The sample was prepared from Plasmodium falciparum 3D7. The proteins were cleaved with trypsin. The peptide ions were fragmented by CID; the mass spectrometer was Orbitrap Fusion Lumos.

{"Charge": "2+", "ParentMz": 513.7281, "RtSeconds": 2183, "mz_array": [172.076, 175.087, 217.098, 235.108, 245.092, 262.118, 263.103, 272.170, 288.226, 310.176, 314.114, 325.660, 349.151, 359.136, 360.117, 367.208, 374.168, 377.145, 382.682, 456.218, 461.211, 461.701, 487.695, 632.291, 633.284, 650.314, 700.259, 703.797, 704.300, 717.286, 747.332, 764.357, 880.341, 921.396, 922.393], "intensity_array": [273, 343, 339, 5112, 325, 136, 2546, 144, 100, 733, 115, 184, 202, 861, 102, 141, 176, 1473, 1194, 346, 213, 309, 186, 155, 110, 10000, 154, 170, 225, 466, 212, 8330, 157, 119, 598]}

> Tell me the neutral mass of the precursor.
Multiplying (m/z − 1.00728) by 2 gives a neutral mass of 1025.442 Da.

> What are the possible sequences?
DFNPNEYK
Confidence: 0.99
Next best: none close

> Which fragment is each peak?
a2 235.108 | b2-H2O 245.092 | int. FN 262.118 | b2 263.103 | y2 310.176 | y5 2+ 325.660 | a3 349.151 | b3-H2O 359.136 | b3-NH3 360.117 | y6-NH3 2+ 374.168 | b3 377.145 | y6 2+ 382.682 | y7 2+ 456.218 | y5-NH3 633.284 | y5 650.314 | b6-NH3 700.259 | b6 717.286 | y6-NH3 747.332 | y6 764.357 | b7 880.341

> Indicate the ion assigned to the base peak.
At m/z 650.314 the ion is y5, which denotes the last 5 residues (PNEYK), charge 1+.